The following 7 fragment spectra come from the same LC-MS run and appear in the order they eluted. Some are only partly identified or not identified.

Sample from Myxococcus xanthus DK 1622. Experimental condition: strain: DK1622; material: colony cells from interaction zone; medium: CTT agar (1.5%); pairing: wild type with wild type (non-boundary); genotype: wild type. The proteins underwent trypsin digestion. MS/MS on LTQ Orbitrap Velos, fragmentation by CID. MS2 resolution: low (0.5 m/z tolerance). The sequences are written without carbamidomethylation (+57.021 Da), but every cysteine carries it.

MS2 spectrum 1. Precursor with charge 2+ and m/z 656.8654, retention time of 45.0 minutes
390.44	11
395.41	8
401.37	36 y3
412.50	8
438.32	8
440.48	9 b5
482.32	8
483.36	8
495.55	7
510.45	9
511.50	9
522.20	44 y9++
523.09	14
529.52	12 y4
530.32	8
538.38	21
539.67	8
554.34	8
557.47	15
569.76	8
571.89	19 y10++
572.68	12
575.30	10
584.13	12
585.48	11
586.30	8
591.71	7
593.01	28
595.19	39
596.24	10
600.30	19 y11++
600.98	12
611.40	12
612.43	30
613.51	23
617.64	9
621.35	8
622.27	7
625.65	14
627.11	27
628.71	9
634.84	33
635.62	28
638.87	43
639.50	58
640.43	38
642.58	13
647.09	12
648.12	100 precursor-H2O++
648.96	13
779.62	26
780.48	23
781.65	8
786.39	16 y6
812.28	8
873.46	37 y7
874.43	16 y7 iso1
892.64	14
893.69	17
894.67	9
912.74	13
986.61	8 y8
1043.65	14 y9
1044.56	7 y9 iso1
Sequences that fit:
* LGVGLSEQKPER: near certain, 99%
Modified residues: none
Precursor error: +1.2 ppm
Organism: Myxococcus xanthus

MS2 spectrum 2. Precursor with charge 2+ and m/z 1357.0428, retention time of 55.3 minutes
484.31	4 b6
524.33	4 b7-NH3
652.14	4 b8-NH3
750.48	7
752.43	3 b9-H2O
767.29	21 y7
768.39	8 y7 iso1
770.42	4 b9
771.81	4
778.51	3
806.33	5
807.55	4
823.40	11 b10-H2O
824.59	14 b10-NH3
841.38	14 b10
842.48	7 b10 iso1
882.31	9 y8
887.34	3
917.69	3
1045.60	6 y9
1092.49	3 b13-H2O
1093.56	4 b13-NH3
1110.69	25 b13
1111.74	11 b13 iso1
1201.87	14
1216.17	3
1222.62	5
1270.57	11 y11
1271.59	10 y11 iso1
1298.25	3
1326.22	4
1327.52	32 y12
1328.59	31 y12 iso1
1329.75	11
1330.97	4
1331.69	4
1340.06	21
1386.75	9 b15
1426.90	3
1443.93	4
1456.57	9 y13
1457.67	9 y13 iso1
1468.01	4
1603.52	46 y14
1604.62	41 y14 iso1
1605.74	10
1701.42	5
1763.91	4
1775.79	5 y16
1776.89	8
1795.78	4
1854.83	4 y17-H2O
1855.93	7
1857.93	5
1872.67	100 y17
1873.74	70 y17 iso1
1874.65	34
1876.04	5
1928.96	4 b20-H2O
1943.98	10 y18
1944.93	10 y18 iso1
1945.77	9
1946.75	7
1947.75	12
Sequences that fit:
* PGSGANGQTAPGDFEGPQYDCGTGGCR: very likely, 90%
Modified residues: only the fixed ones
Precursor error: -8.0 ppm
Organism: Myxococcus xanthus

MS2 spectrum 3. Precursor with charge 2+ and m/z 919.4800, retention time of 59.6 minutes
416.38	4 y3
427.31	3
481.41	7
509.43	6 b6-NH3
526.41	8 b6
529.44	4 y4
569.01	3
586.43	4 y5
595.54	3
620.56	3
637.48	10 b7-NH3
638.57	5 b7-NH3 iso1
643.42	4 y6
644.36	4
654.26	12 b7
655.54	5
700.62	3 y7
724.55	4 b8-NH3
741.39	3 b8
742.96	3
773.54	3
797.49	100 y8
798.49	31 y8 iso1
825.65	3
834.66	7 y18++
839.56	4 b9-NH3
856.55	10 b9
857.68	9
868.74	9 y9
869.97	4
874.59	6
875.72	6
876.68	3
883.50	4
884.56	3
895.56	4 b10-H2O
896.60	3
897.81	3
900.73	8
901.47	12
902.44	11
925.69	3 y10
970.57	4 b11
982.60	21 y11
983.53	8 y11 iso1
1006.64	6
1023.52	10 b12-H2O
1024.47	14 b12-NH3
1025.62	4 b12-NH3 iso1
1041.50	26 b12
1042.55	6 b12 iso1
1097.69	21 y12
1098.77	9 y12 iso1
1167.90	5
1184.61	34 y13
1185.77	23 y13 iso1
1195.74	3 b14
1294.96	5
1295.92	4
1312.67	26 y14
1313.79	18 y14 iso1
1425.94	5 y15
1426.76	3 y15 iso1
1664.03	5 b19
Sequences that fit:
* VAGANIQSN[Deamidated]GGAPGGGLQLR: near certain, 99%
Modified residues: deamidation on N9
Precursor error: +0.7 ppm
Organism: Myxococcus xanthus

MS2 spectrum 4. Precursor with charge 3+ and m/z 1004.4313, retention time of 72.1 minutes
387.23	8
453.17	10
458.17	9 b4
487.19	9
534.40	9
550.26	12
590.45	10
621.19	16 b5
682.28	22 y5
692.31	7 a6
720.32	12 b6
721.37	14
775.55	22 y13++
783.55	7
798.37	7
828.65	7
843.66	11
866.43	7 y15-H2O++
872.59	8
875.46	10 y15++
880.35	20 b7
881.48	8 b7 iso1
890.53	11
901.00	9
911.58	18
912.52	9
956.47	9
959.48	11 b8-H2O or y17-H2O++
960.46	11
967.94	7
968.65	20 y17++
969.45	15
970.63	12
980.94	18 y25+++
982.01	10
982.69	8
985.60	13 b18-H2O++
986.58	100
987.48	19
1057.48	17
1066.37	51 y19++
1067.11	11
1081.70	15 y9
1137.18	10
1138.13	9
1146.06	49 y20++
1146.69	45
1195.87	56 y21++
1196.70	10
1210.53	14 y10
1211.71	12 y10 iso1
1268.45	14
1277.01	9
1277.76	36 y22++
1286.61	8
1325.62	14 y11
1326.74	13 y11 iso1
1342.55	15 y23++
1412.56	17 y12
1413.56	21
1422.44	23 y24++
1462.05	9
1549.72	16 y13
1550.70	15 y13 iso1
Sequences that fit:
* APCEYVCPVN[Deamidated]ATVHSDEGLNDMVYNR: toss-up, 55%
* APCEYVCPVNATVHSDEGLNDMVYN[Deamidated]R: long shot, 15%
* APCEYVCPVNATVHSDEGLNDMVYNR with an M+1 precursor: long shot, 10%
* anything else: long shot, 20%
Organism: Myxococcus xanthus

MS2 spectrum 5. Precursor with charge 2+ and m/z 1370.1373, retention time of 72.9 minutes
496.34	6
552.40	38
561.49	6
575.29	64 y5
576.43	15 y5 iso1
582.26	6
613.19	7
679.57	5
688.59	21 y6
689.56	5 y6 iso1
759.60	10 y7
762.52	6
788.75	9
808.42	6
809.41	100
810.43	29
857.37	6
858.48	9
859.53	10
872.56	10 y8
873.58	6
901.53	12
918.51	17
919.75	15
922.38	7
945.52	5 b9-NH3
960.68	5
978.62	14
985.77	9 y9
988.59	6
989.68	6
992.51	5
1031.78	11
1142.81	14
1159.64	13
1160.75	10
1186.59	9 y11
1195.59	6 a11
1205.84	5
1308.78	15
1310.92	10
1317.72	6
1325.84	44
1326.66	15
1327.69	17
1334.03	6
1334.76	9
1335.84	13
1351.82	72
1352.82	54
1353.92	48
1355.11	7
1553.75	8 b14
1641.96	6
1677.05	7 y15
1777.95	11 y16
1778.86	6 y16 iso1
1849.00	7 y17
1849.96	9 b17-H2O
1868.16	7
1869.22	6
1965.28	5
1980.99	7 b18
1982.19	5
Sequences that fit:
* PSSFESQQATCNTDSNLLAIPESSR: very likely, 90%
Modified residues: only the fixed ones
Precursor error: +5.4 ppm
Organism: Myxococcus xanthus
Peptide ends: one end was not made by the enzyme

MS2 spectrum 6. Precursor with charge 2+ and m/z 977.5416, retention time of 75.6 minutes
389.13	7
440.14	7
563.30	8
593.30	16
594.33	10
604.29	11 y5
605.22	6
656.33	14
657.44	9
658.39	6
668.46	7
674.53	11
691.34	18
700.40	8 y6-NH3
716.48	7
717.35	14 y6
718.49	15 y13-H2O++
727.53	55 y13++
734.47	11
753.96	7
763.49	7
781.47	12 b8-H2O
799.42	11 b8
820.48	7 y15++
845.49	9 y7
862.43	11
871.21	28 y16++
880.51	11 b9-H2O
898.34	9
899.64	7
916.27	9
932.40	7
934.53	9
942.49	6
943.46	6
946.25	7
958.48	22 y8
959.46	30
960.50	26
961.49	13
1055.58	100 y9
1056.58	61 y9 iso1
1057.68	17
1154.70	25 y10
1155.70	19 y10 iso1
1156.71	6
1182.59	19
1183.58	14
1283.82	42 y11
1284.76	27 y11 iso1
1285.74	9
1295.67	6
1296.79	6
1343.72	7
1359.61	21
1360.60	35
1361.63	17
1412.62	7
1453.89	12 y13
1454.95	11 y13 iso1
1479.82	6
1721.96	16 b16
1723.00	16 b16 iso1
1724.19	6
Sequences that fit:
* LVTADGIEVPLKLEQDGR with an M+1 precursor: near certain, 99%
Modified residues: none
Organism: Myxococcus xanthus

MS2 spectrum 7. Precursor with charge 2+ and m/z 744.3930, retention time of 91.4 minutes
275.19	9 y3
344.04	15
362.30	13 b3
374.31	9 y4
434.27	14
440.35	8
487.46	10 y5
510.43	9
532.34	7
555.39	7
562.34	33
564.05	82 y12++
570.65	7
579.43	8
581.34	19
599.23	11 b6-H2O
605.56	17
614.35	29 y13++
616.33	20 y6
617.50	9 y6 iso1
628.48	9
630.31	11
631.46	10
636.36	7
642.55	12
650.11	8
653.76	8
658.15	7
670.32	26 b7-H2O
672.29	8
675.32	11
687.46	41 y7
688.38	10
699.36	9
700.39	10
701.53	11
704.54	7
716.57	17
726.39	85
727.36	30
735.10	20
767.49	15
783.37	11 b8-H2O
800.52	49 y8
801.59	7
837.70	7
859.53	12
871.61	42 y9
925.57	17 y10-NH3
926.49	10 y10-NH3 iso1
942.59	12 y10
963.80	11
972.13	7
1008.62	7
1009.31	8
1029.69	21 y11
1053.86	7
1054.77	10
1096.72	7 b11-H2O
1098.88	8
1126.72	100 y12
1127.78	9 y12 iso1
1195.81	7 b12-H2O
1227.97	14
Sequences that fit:
* EMTPSAALAEIVGAK: near certain, 99%
Modified residues: none
Precursor error: +0.9 ppm
Organism: Myxococcus xanthus